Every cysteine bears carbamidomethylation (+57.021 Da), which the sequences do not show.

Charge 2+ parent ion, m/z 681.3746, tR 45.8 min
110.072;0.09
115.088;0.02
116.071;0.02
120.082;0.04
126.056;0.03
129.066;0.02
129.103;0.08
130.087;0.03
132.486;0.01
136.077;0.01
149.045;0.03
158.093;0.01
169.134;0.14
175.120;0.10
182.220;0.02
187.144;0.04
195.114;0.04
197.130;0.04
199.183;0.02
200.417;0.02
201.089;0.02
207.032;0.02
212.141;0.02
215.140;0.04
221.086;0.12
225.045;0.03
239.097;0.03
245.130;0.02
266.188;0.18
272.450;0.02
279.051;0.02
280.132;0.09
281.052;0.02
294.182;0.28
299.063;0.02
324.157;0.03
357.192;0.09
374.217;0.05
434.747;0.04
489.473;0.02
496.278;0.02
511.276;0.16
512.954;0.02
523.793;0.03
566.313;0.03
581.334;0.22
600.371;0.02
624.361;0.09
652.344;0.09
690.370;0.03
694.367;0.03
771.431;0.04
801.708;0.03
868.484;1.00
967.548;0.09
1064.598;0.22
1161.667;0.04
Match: EAPPVPFLHAQR, 99%
Chemical formula: C63H96N18O16 | Calculated monoisotopic mass: 1360.7252 Da | From protein: GPI-anchor transamidase component PIGT (PIGT, Q969N2) | Taxon: Homo sapiens | Neutral mass: 1360.735 Da | Order not fixed by the main ion series: E1-A2, A10-Q11
What each peak is:
  175.120 y1
  374.217 y3
  511.276 y4
  624.361 y5
  771.431 y6
  868.484 y7
  434.747 y7^2+
  967.548 y8
  1064.598 y9
  1161.667 y10
  581.334 y10^2+
  201.089 b2
  158.093 y1-NH3
  357.192 y3-NH3
  280.132 b3-H2O
  169.134 PV-CO internal
  195.114 PP internal
  197.130 PV internal
  245.130 PF internal
  294.182 PPV internal
  566.313 PFLHA internal
  694.367 PFLHAQ internal
  110.072 imm. H
  120.082 imm. F

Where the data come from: Source species: Homo sapiens. Tandem mass spectra were obtained by HCD.